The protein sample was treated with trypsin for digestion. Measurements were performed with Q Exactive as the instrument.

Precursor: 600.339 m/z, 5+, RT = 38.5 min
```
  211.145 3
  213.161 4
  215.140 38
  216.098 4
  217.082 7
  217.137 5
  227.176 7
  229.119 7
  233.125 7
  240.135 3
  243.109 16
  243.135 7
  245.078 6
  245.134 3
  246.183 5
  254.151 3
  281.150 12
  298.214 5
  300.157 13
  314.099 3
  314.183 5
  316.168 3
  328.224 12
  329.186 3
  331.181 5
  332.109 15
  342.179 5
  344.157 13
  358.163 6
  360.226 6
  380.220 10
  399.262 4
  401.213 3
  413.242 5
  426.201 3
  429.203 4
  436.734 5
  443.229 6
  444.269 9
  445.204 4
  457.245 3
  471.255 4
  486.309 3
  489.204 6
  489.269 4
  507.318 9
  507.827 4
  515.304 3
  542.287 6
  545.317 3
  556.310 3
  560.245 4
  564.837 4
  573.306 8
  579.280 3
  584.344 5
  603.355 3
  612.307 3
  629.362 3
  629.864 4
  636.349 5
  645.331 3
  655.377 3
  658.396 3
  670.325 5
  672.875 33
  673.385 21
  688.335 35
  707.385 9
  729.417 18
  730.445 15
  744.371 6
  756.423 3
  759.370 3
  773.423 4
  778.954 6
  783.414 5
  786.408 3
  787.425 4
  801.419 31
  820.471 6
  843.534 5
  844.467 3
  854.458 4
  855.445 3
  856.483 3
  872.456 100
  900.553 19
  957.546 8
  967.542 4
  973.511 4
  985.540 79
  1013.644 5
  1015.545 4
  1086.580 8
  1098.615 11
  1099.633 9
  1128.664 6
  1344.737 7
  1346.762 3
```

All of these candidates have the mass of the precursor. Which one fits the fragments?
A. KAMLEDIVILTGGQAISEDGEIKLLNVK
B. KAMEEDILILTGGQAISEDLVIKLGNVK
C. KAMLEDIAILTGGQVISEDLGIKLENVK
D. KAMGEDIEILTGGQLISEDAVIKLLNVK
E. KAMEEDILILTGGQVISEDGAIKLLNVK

C - KAMLEDIAILTGGQVISEDLGIKLENVK. The b and y ions that match come to 16 for A, 3 for B, 26 for C, 3 for D and 4 for E.

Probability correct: 0.99
Peak annotations: 246.183: y2+, 360.226: y3+, 489.269: y4+, 245.134: y4++, 730.445: y6+, 843.534: y7+, 900.553: y8+, 1013.644: y9+, 507.318: y9++, 1128.664: y10+, 564.837: y10++, 629.362: y11++, 1344.737: y12+, 672.875: y12++, 729.417: y13++, 778.954: y14++, 331.181: b3+, 444.269: b4+, 573.306: b5+, 688.335: b6+, 801.419: b7+, 401.213: b7++, 872.456: b8+, 436.734: b8++, 985.540: b9+, 1098.615: b10+, 471.255: y4-H2O+, 584.344: y5-H2O+, 670.325: b6-H2O+, 783.414: b7-H2O+, 854.458: b8-H2O+, 967.542: b9-H2O+, 545.317: a5+, 773.423: a7+, 844.467: a8+, 957.546: a9+, 213.161: int VI, 215.140: int LT, 216.098: int TGG, 217.082: int SE, 227.176: int IL, 229.119: int DI, 243.109: int GGQ, 243.135: int LE, 245.078: int ED, 298.214: int IAI, 300.157: int DIA, 314.099: int SED-H2O, 316.168: int AML, 328.224: int ILT, 332.109: int SED, 342.179: int GGQV, 344.157: int TGGQ, 358.163: int LED, 399.262: int AILT, 413.242: int DIAI, 489.204: int MLED, 629.864: y11++ iso1